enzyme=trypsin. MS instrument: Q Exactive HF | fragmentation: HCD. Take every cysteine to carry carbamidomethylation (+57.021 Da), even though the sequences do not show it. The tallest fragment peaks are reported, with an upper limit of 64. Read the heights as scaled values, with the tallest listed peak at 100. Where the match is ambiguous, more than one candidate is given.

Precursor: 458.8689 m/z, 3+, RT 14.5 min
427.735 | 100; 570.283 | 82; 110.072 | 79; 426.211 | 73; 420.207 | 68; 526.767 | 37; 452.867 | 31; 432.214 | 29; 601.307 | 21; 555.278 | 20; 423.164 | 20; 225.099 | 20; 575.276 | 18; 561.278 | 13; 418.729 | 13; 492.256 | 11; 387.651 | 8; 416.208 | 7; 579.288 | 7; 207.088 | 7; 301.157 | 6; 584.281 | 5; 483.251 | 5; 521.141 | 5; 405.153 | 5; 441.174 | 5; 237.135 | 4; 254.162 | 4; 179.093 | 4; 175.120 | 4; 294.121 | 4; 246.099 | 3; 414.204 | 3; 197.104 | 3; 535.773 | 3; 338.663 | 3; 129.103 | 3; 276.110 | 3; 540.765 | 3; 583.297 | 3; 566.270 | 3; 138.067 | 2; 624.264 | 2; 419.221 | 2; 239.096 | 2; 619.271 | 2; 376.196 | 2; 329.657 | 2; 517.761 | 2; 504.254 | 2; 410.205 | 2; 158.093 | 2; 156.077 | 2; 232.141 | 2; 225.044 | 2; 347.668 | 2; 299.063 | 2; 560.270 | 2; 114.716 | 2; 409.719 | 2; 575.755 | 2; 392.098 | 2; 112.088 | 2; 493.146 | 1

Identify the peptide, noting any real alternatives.
HSS[Phospho]EPRPGAGSGR
Confidence: confident

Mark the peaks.
imm H (110.07), imm R-NH3 (112.09), y1-NH3 (158.09), y1 (175.12), a2 (197.10), b2-H2O (207.09), b2 (225.10), y2 (232.14), internal PR (254.16), b3-H3PO4 (294.12), y7++ (301.16), b6-H3PO4++ (338.66), y4 (376.20), b6++ (387.65), b3 (392.10), y9-H2O++ (418.73), y9-NH3++ (419.22), b4-H3PO4 (423.16), p-H3PO4+++ (426.21), y9++ (427.74), p-H2O+++ (452.87), y10-H2O++ (483.25), y10++ (492.26), a4 (493.15), y6 (504.25), b4 (521.14), y11-H3PO4++ (526.77), y12-H3PO4++ (570.28), y11++ (575.76), y7-H2O (583.30), y7-NH3 (584.28), y7 (601.31), y12++ (619.27)

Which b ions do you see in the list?
b2, b3, b4 and b6.